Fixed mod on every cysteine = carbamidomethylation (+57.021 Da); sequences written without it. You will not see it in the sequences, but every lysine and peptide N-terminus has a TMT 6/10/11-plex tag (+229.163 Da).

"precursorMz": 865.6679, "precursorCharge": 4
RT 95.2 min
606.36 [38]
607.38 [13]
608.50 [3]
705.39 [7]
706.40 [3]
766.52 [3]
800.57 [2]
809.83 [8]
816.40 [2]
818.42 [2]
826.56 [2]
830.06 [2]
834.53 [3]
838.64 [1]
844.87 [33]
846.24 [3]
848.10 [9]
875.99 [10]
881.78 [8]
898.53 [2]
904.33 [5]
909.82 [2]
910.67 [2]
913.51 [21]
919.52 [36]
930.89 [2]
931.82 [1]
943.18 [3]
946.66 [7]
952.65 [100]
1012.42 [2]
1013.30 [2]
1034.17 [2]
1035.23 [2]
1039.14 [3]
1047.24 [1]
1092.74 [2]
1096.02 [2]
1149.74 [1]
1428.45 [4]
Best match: M(+15.99)KPTHTM(+15.99)VNCWFCNQDTLVPYGNR
Assignment confidence: 0.98
Close rivals: none close
Mods: oxidation on M1 and oxidation on M7
Intensity explained: 42%
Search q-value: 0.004
Taxon: Homo sapiens
Neutral mass: 3458.642 Da
What each peak is:
y5: 606.36
y8: 919.52
b18-H2O^3 or b18-NH3^3: 913.51
y5 iso1: 607.38
b16^3: 848.10
b15^3: 809.83
b17^3: 881.78
y6: 705.39
b10^2: 846.24
b21^3: 1039.14
b12^2: 1012.42

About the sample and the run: Organism of origin: Homo sapiens. Experimental condition: run type: fraction series; material: hiPSC-derived pancreatic endocrine cells and adult pancreatic islets (mixed in TMT pool); extract: basic pH reversed-phase peptide fraction. The protease here was trypsin. Instrument and fragmentation method: Orbitrap Fusion, CID. Fragment tolerance: 0.5 m/z.